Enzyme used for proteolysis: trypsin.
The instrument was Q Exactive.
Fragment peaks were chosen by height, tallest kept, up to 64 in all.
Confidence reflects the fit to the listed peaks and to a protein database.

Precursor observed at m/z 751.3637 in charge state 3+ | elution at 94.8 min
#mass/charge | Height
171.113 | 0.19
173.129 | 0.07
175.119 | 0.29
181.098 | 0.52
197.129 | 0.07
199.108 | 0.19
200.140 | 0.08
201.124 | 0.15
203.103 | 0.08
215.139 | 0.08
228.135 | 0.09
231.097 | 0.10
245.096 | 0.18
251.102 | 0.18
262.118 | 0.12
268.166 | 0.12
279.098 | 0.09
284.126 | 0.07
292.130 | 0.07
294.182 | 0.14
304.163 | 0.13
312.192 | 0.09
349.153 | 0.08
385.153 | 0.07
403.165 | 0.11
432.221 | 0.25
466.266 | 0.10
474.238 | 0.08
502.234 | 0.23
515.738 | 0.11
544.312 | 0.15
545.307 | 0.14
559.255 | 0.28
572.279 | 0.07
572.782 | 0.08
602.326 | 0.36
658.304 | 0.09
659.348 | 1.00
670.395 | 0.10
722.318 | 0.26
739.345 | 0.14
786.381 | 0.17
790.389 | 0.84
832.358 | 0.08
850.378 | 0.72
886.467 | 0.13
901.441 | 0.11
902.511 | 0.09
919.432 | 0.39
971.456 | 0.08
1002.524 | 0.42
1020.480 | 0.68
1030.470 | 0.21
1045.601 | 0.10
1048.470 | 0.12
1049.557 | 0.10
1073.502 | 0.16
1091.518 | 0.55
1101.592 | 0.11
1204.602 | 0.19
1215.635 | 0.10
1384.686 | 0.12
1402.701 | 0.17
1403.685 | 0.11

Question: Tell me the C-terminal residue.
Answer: Arginine, R.

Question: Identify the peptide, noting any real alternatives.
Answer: M(ox)PSAVGYQPTLATEMGGLQER
ID confidence: 99%

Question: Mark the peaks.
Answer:
ion	m/z
y1	175.119
y2	304.163
y3	432.221
y4	545.307
y5	602.326
y6	659.348
y7	790.389
y8	919.432
y9	1020.480
y10	1091.518
y11	1204.602
y13	1402.701
b2	245.096
b4	403.165
b5	502.234
b6	559.255
b7	722.318
b8	850.378
b10	1048.470
y10-H2O	1073.502
y13-H2O	1384.686
b2-CH4SO	181.098
b4-H2O	385.153
b8-CH4SO	786.381
b10-H2O	1030.470
a5	474.238
internal AV	171.113
internal TL-H2O	197.129
internal PT	199.108
internal TE-CO	203.103
internal TL	215.139
internal AVG	228.135
internal TE	231.097
internal YQ	292.130
internal PTL-H2O	294.182
internal PTL	312.192
internal GYQ	349.153

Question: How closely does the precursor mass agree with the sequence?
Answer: Calculation gives m/z 751.3610, hence an error of +3.5 ppm.

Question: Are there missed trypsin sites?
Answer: No, none.

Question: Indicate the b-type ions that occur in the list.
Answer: b2, b4, b5, b6, b7, b8 and b10.